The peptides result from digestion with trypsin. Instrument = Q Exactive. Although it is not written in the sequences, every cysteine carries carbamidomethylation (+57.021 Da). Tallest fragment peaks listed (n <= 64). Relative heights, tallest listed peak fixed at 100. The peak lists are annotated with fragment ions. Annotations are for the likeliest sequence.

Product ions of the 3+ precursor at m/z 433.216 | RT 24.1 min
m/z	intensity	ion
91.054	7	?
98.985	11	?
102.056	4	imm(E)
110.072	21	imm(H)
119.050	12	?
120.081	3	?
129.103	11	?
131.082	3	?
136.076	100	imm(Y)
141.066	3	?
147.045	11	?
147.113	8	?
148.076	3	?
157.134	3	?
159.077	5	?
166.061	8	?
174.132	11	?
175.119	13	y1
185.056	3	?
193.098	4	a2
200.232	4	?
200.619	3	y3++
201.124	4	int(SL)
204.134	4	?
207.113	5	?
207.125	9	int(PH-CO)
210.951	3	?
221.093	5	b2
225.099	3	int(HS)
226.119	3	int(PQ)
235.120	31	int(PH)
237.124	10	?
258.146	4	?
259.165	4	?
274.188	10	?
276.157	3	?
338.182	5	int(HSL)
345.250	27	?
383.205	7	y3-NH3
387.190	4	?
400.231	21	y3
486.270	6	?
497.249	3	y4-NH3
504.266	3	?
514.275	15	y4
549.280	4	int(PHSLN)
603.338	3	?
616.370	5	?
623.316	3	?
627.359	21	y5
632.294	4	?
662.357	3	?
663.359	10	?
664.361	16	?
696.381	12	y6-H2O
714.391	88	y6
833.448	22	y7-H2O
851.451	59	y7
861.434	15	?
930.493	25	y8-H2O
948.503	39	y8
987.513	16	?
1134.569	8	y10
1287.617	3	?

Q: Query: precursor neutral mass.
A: Neutral mass: 1296.626 Da; formula: (m/z − 1.00728) × 3.

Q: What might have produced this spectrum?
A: YGEPHSLNPQR [99%]

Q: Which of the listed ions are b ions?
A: b2.

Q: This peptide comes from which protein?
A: Uncharacterized protein (FUT82_03980, A0A0B7GXF1, Treponema phagedenis), residues 136 to 146.

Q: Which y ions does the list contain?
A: y1, y3, y4, y5, y6, y7, y8 and y10.

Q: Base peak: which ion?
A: The signal at m/z 136.076 is annotated imm(Y): the immonium ion of tyrosine.